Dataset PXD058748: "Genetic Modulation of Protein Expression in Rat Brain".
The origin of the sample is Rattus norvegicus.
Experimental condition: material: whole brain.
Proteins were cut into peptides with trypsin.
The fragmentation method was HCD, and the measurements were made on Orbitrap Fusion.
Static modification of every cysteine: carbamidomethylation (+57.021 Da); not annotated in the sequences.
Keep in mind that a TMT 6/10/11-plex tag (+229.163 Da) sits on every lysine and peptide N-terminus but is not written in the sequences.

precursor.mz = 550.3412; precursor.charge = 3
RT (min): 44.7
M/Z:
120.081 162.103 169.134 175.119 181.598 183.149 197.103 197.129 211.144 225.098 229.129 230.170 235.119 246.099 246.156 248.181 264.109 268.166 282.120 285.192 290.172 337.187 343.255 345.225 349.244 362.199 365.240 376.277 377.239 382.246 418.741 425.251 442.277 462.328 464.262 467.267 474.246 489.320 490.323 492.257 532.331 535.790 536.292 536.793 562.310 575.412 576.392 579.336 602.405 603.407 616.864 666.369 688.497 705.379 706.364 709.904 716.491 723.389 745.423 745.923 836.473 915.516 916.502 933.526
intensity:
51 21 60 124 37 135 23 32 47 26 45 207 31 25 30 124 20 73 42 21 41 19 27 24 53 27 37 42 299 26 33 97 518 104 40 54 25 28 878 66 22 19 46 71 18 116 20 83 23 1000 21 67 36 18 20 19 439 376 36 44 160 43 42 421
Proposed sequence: FLIIPLGSHPVAR (99%)
Theoretical neutral mass: 1648.0027 Da
Mass error: -0.6 ppm
Observed mass: 1648.002 Da
Stretches of unproven order: none
Interpreted peaks: 603.41 [b3]; 490.32 [b2]; 442.28 [y4]; 716.49 [b4]; 933.53 [y9]; 723.39 [y7]; 377.24 [b1]; 230.17 [tag ion]; 836.47 [y8]; 183.15 [internal IP-CO]; 175.12 [y1]; 575.41 [a3]; 462.33 [a2]; 425.25 [y4-NH3]; 579.34 [y5]; 268.17 [internal PLG]; 666.37 [y6]; 492.26 [internal PLGSH]; 169.13 [internal PV-CO]; 467.27 [y9^2]; 349.24 [a1]; 120.08 [imm. F]; 211.14 [internal IP]; 229.13 [y2-NH3]; 915.52 [y9-H2O]; 282.12 [internal GSH]; 916.50 [y9-NH3]; 290.17 [y5^2]; 688.50 [a4]; 418.74 [y8^2]; 197.13 [internal PV]; 235.12 [internal HP]; 246.16 [y2]; 362.20 [y7^2]; 225.10 [internal SH]; 345.23 [y3]; 197.10 [internal SH-CO]; 264.11 [internal GSH-H2O]; 706.36 [y7-NH3]; 705.38 [y7-H2O]; 562.31 [y5-NH3]